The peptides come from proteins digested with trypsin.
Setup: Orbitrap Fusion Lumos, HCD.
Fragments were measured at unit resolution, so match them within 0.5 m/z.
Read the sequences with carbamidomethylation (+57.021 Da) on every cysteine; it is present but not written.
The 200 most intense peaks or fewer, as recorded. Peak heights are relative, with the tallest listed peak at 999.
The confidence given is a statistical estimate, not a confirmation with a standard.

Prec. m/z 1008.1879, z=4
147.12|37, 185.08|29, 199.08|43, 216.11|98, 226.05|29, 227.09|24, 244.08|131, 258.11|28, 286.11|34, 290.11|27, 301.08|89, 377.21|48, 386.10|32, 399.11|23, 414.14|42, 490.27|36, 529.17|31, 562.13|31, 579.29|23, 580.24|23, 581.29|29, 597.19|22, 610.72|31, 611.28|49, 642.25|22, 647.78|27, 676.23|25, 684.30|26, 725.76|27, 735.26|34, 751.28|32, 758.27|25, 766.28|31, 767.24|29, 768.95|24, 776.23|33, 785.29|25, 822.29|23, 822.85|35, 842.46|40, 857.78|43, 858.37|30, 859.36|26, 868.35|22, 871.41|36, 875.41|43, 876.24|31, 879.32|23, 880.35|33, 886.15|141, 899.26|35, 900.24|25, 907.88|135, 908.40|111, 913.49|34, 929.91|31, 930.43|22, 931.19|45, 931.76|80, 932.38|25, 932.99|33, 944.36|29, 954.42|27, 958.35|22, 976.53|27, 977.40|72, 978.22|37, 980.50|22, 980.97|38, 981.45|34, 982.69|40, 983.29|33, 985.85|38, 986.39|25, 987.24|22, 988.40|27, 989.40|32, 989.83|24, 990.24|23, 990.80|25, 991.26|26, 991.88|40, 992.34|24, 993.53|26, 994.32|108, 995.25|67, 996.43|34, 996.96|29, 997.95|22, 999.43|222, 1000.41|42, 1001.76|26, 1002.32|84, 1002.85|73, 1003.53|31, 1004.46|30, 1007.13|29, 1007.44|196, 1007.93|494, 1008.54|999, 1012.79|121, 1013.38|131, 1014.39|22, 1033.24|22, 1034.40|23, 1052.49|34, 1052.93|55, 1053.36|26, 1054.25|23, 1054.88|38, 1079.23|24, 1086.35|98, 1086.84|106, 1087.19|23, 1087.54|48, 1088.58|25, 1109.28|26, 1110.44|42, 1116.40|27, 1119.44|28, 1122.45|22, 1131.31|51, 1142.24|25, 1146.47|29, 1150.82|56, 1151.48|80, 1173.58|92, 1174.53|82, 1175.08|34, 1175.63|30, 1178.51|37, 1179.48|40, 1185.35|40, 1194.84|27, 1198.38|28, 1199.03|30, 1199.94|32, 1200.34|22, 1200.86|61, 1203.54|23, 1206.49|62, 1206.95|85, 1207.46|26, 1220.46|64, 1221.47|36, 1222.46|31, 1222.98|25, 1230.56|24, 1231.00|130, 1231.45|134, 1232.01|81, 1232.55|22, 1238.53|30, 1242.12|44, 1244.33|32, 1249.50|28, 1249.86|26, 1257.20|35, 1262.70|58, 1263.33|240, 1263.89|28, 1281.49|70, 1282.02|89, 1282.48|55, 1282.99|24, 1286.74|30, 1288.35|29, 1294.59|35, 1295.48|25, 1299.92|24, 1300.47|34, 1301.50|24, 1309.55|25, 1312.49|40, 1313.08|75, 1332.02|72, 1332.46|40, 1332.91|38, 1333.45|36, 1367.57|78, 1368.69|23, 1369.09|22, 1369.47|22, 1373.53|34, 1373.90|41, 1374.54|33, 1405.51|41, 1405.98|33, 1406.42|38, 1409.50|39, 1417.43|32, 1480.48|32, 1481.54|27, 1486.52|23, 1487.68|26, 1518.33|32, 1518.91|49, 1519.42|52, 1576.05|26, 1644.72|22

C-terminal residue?
Lysine (K).

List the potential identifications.
NEGIDLTHNPEFTTCEFYM(+15.99)AYADYHDLM(+15.99)EITEK
P(correct): 99%

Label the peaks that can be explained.
1231.45 (y19++), 244.08 (b2), 994.32 (y8 or b9), 1086.84 (y17++), 216.11 (a2), 301.08 (b3), 1282.02 (y20++), 1151.48 (y18++), 1367.57 (b12), 1332.02 (y21++), 1220.46 (b11), 377.21 (y3), 414.14 (b4), 1405.51 (y22++), 1409.50 (y11), 147.12 (y1), 490.27 (y4), 1221.47 (b11 isotope), 1294.59 (y10), 880.35 (b8), 1480.48 (y12), 766.28 (y6), 929.91 (b16++), 529.17 (b5), 1481.54 (y12 isotope), 1295.48 (y10 isotope), 879.32 (y7), 642.25 (b6)

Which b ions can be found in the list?
b2, b3, b4, b5, b6, b8, b11, b12 and b16.